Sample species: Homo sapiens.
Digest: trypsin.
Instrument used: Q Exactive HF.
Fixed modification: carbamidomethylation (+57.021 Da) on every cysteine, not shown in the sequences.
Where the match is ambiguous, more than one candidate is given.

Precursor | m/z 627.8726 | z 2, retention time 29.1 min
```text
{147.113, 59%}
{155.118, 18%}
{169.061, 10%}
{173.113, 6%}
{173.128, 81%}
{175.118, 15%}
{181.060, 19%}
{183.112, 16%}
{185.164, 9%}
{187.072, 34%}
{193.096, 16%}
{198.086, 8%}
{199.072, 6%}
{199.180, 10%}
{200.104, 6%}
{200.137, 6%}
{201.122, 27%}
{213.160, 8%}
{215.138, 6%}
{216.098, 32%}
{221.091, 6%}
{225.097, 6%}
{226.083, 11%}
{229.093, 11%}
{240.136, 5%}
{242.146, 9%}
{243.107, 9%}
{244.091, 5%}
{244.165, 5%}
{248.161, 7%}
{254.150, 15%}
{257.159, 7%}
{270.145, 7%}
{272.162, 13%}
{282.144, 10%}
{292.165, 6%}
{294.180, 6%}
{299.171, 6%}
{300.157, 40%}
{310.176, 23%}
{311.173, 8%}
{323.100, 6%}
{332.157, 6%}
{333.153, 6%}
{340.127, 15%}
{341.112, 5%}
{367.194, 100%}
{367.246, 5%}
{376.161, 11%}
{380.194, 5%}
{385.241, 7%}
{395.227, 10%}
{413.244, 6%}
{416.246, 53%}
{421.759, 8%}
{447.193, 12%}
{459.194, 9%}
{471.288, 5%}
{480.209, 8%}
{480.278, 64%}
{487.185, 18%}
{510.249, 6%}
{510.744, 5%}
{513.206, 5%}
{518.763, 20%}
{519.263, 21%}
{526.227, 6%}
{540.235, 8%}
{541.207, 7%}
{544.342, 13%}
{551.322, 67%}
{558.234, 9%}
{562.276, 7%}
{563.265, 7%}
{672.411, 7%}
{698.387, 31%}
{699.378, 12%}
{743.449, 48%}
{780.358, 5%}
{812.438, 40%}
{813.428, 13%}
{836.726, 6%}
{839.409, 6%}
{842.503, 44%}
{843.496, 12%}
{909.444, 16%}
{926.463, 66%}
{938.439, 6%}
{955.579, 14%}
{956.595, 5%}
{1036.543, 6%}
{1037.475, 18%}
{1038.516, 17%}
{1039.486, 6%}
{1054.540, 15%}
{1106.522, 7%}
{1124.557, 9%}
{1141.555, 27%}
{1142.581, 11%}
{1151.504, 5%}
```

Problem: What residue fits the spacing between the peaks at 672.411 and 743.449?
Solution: The two peaks differ by 71.038; this matches alanine (A), residue mass 71.037.

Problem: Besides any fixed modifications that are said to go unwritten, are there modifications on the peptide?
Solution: No, none to report.

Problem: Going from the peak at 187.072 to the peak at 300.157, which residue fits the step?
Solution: A gap of 113.085 fits leucine or isoleucine (L/I), residue mass 113.084.

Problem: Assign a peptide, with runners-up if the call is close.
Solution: EGIIVAQKPATK (0.99)

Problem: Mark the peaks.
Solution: y1 = 147.11 | b2-H2O = 169.06 | b2 = 187.07 | y2 = 248.16 | int PAT = 270.15 | a3 = 272.16 | b3-H2O = 282.14 | int VAQ = 299.17 | b3 = 300.16 | b4-H2O = 395.23 | b4 = 413.24 | y4 = 416.25 | y8²⁺ = 421.76 | y5 = 544.34 | y6 = 672.41 | y7 = 743.45 | y8 = 842.50 | y9 = 955.58